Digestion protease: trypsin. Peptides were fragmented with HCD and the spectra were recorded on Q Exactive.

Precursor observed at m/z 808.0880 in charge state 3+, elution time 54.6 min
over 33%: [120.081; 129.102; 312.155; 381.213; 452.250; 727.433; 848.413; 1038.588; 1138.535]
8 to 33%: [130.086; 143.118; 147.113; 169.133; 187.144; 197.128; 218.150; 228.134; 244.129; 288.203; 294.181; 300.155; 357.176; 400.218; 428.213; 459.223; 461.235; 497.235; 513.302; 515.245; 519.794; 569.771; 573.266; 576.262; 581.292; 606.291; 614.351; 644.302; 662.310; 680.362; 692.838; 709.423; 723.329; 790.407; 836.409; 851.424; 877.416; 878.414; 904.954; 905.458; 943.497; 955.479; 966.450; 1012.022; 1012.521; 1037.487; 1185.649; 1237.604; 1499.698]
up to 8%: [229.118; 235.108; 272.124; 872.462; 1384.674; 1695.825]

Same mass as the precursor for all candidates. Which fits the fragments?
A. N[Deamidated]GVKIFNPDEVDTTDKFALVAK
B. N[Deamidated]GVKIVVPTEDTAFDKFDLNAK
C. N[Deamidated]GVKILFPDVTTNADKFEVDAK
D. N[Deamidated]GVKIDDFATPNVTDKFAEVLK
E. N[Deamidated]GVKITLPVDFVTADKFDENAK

E, namely N[Deamidated]GVKITLPVDFVTADKFDENAK.

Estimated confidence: probable
Fragment annotation:
ion	m/z
imm(F)	120.081
y1-18	129.102
y1-17	130.086
y1	147.113
int(PV-28)	169.133
int(PV)	197.128
y2	218.150
a3	244.129
b3	272.124
int(PVD)	312.155
b4	400.218
int(PVDF)	459.223
y4	461.235
b5	513.302
b10^2	519.794
y10^2	569.771
y5	576.262
b6	614.351
y12^2	692.838
b7-18	709.423
y6	723.329
b7	727.433
y15^2	848.413
y7	851.424
y16^2	904.954
y16^2+i	905.458
y17^2	955.479
y8	966.450
y18^2	1012.022
y18^2+i	1012.521
y9	1037.487
b10	1038.588
y10	1138.535
b11	1185.649
y11	1237.604
y12	1384.674
y13	1499.698
y15	1695.825